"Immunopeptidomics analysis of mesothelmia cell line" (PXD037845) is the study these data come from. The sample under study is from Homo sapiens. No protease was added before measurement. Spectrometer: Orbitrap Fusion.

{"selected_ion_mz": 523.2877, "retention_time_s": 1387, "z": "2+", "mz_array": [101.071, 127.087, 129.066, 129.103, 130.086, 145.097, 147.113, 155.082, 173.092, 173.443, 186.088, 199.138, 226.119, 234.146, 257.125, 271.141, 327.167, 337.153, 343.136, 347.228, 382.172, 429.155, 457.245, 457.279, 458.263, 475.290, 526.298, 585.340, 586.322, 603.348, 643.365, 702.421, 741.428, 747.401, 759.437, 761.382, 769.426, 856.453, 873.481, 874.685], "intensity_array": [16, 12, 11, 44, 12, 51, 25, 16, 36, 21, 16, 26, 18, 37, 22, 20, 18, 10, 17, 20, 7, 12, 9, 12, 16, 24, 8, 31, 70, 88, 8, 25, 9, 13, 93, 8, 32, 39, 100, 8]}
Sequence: ATNGVQQLSK
Estimated confidence: secure
Formula: C43H76N14O16 | Calculated mass: 1044.5564 Da | Mass error: +4.3 ppm | Bond coverage: 8 of 9 | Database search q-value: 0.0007 | From protein: Chromodomain-helicase-DNA-binding protein 7 (CHD7, Q9P2D1) | Residues: 1448-1457 | Protein's organism: Homo sapiens | Residues whose order the peaks leave open: A1-T2
Peak identities: immonium Q = 101.071; y(1)-H2O = 129.103; y(1)-NH3 = 130.086; a(2) = 145.097; y(1) = 147.113; b(2)-H2O = 155.082; b(2) = 173.092; y(2) = 234.146; int(QQ) = 257.125; int(NGV) = 271.141; y(3) = 347.228; int(QQLS) = 457.245; y(4)-H2O = 457.279; y(4)-NH3 = 458.263; y(4) = 475.290; y(5)-H2O = 585.340; y(5)-NH3 = 586.322; y(5) = 603.348; y(6) = 702.421; y(7)-H2O = 741.428; y(7) = 759.437; y(8)-NH3 = 856.453; y(8) = 873.481